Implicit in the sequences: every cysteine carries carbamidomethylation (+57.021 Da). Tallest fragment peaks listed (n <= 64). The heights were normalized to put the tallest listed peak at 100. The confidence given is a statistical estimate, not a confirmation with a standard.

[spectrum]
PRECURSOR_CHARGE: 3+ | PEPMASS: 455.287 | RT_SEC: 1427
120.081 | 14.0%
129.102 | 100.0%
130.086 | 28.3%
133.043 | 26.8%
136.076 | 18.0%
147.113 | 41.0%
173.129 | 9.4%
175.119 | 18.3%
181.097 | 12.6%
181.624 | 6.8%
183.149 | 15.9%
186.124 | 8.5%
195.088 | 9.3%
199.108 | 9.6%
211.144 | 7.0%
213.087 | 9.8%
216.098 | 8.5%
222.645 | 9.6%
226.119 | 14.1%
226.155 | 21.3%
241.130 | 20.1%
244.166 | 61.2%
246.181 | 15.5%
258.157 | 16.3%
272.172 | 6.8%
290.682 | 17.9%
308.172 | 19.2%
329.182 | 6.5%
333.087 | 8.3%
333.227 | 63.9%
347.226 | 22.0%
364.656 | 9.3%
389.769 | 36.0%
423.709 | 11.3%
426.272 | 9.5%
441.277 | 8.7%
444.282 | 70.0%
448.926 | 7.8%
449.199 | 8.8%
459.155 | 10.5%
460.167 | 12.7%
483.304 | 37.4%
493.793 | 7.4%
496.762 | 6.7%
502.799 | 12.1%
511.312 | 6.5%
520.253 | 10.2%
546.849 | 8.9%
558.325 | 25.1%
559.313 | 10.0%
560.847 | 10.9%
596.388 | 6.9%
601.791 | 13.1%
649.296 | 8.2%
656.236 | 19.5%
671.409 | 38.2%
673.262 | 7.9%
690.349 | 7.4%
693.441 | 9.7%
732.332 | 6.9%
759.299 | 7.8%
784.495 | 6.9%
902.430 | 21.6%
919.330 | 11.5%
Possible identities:
1. TRPKPIITNVPK (firm, 99%)
Chemical formula: C62H110N18O16; Source protein: Chromosome transmission fidelity protein 8 homolog (Chtf8, G3HKU5); Taxon: Cricetulus griseus; Observed mass: 1362.839 Da; Stretches of unproven order: T1-R2, P3-K4, T8-N9
Labelled peaks:
147.113 y1
244.166 y2
558.325 y5
671.409 y6
784.495 y7
441.277 y8^2
258.157 b2
483.304 b4
290.682 b5^2
693.441 b6
347.226 b6^2
511.312 b9^2
560.847 b10^2
129.102 y1-H2O
130.086 y1-NH3
226.155 y2-H2O
241.130 b2-NH3
502.799 b9-NH3^2
329.182 int. ITN
Likely co-fragmented peptide: CGDKPDMDPTVK/3 at m/z 454.87, with y2 246.181, b3 333.087, y4 444.282, y5 559.313, b6 673.262, y6 690.349, y8 902.430, b8 919.330

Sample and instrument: Derived from Cricetulus griseus. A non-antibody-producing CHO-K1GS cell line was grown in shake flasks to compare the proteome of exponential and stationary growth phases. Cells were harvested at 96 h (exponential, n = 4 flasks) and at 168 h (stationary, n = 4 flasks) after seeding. The sample: strain: CHO-K1GS (non-antibody producing); material: cell pellet; medium: CD FortiCHO with 4 mM L-glutamine; treatment: cycloheximide before harvest; dose: 100 µg/ml for 5 min; time: 96 h (exponential phase). Digestion of the proteins employed trypsin. Acquisition: HCD on Orbitrap Eclipse.